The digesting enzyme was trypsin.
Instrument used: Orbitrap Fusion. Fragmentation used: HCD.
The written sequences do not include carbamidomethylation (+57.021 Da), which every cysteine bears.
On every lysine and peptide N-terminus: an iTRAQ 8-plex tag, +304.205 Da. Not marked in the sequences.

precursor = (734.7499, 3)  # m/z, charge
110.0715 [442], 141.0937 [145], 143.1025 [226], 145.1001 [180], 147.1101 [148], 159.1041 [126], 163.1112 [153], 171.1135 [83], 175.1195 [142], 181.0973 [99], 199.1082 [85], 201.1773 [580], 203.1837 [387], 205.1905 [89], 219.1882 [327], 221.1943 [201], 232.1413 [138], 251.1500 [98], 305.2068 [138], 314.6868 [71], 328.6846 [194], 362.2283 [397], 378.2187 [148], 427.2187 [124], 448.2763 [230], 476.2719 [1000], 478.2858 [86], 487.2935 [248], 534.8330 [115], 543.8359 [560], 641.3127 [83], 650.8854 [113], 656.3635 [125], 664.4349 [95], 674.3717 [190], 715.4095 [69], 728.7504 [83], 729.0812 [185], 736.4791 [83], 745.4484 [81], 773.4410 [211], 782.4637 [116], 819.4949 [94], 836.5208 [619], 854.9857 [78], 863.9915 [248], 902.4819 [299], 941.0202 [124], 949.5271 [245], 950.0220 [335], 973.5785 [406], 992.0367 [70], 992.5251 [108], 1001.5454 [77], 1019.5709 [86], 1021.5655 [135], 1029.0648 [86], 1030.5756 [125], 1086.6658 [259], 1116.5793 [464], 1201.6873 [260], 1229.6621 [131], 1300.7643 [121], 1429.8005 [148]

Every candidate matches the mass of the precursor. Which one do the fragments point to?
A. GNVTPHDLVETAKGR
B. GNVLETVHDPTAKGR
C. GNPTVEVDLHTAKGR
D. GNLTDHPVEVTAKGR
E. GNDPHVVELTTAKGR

(C)

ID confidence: very high
Annotated peaks:
476.2719 → b2
836.5208 → y5
543.8359 → y7++
1116.5793 → b8
110.0715 → imm(H)
973.5785 → y6
362.2283 → b1
902.4819 → b6
1201.6873 → y8
1086.6658 → y7
863.9915 → y13++
487.2935 → y6++
448.2763 → a2
773.4410 → b5
674.3717 → b4
729.0812 → p-NH3+++
1429.8005 → y10
175.1195 → y1
232.1413 → y2
1229.6621 → b9
656.3635 → b4-H2O
427.2187 → int. PTVE
1300.7643 → y9
534.8330 → y7-H2O++
650.8854 → y9++
181.0973 → int. PT-H2O
251.1500 → int. LH
664.4349 → y3
819.4949 → y5-NH3
478.2858 → y6-H2O++
199.1082 → int. PT
171.1135 → int. PT-CO
641.3127 → int. PTVEVD
728.7504 → p-H2O+++
745.4484 → a5
854.9857 → y13-H2O++
1001.5454 → b7
715.4095 → y10++